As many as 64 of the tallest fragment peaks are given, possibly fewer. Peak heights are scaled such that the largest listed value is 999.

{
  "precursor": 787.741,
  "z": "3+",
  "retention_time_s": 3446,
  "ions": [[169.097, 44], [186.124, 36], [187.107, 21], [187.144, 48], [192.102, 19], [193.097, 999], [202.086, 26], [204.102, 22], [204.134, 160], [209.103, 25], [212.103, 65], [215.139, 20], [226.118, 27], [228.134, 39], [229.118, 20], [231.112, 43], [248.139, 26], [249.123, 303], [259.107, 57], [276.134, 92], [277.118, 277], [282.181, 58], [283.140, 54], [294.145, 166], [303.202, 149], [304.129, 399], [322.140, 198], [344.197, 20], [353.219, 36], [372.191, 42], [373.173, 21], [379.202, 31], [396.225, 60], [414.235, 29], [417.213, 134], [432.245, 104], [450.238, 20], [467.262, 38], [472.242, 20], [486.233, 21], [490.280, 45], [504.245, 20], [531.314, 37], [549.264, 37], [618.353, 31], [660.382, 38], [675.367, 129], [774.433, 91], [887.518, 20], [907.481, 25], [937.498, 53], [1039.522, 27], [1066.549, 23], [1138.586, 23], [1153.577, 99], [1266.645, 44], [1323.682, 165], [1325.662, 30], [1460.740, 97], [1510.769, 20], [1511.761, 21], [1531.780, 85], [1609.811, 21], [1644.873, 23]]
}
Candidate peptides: {"(cam)-YTINPAIAHGISEYVGSVEVGK": "75%"}
Measured neutral mass: 2360.201 Da
Annotated peaks: 193.097 a1+, 304.129 b2-H2O+, 322.140 b2+, 294.145 a2+, 1323.682 y13+, 204.134 y2+, 303.202 y3+, 417.213 b3-H2O+, 675.367 y7+, 432.245 y4+, 1153.577 y11+, 1460.740 y14+, 774.433 y8+, 1531.780 y15+, 212.103 internal NP, 396.225 internal INPA, 282.181 internal PAI, 283.140 internal NPA, 937.498 y9+, 187.144 internal TI-CO, 490.280 internal PAIAH, 1266.645 y12+, 169.097 internal PA, 228.134 internal IN, 549.264 b4+, 531.314 y5+, 186.124 y2-H2O+, 353.219 internal PAIA, 618.353 y6+, 414.235 y4-H2O+, 209.103 internal AH, 1066.549 y10+, 1644.873 y16+, 187.107 y2-NH3+, 373.173 internal GSVE, 215.139 internal TI, 229.118 internal VE

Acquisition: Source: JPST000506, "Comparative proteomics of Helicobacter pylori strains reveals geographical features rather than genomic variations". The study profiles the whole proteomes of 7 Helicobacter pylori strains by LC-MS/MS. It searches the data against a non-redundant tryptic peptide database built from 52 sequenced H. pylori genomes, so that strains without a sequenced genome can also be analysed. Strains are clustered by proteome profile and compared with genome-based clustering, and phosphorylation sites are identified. Sample details: organism: Helicobacter pylori. The peptides come from proteins digested with trypsin.